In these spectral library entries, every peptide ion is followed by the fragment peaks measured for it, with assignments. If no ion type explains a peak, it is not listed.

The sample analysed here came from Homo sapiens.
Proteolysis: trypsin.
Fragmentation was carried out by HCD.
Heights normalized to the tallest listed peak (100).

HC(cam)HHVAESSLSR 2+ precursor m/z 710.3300
110.071,45 = imm. H
175.118,14 = y1
247.129,5 = int. HH-28
270.101,11 = a2
275.124,14 = int. HH
298.096,97 = b2
417.144,23 = b3-18
435.154,17 = b3
493.255,22 = y9^2+
544.217,11 = a4
549.298,20 = y5
561.785,32 = y10^2+
572.213,15 = b4
633.293,5 = y11-17^2+
641.800,34 = y11^2+
643.287,8 = a5
671.282,14 = b5
678.341,12 = y6
701.320,9 = precursor-18^2+
749.376,77 = y7
848.444,72 = y8
871.356,5 = b7
968.477,5 = y9-17
985.503,100 = y9
1104.551,5 = y10-18
1122.561,96 = y10
1282.594,13 = y11
Confidence: firm

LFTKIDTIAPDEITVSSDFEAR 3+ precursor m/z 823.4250
102.055,14 = imm. E
120.081,100 = imm. F
158.092,13 = y1-17
173.128,26 = int. TV-28
175.119,45 = y1
185.092,25 = int. PD-28
185.128,10 = int. IA
197.129,13 = int. TI-18
201.124,14 = int. TV
213.087,62 = int. PD
215.139,16 = int. TI
230.151,13 = int. TK
233.165,20 = a2
245.076,11 = int. DE
246.156,45 = y2
261.160,13 = b2
342.130,79 = int. PDE
413.164,11 = int. APDE
455.216,15 = int. PDEI
522.267,48 = y4
724.326,27 = y6
811.355,88 = y7
819.452,10 = b7
910.426,35 = y8
1003.579,14 = b9
1011.474,67 = y9
1124.553,10 = y10
Confidence: firm

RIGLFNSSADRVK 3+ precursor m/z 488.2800
112.087,7 = imm. R-17
120.081,100 = imm. F
129.102,73 = y1-18
130.087,12 = y1-17
147.113,14 = y1
327.213,11 = b3
402.282,16 = y3
412.303,34 = a4
440.298,62 = b4
517.308,11 = y4
559.372,24 = a5
587.367,32 = b5
588.350,30 = y5
675.378,22 = y6
701.412,15 = b6
762.411,15 = y7
Confidence: good